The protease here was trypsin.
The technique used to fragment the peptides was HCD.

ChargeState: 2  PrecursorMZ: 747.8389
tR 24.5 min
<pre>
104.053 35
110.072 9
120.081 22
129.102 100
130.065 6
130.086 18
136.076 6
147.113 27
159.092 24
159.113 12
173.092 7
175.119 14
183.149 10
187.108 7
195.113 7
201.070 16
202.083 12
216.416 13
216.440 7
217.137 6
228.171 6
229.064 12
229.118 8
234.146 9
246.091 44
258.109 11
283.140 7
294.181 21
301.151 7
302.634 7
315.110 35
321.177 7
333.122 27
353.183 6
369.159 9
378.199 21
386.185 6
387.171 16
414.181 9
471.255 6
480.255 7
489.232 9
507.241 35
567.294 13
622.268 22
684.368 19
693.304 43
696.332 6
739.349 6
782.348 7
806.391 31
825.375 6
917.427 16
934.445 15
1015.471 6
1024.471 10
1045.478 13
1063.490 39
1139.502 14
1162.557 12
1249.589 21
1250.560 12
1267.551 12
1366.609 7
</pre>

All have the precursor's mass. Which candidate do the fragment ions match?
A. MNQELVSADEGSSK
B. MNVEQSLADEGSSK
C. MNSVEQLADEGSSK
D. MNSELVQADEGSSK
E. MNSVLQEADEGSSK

Result: C, MNSVEQLADEGSSK. b and y ions matched in the spectrum: 9 for A, 10 for B, 14 for C, 11 for D and 12 for E.

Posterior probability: 99%
Fragment ions: [(104.053, "M immonium"), (129.102, "y1-H2O"), (130.086, "y1-NH3"), (147.113, "y1"), (159.113, "int(SV-CO)"), (187.108, "int(SV)"), (202.083, "int(NS)"), (229.064, "b2-NH3"), (229.118, "int(VE)"), (234.146, "y2"), (246.091, "b2"), (258.109, "int(EQ)"), (283.140, "int(NSV-H2O)"), (301.151, "int(NSV)"), (315.110, "b3-H2O"), (321.177, "y3"), (333.122, "b3"), (378.199, "y4"), (414.181, "b4-H2O"), (489.232, "y5-H2O"), (507.241, "y5"), (622.268, "y6"), (693.304, "y7"), (806.391, "y8"), (917.427, "y9-NH3"), (934.445, "y9"), (1045.478, "y10-H2O"), (1063.490, "y10"), (1162.557, "y11"), (1249.589, "y12")]
Probable second peptide in the scan: KVQDAQEESWFK, 2+, precursor 747.87. Ions: b2 228.171, y2 294.181, b4 471.255, y4 567.294, y5 696.332, y6 825.375, b9 1015.471, y8 1024.471, y9 1139.502, y10 1267.551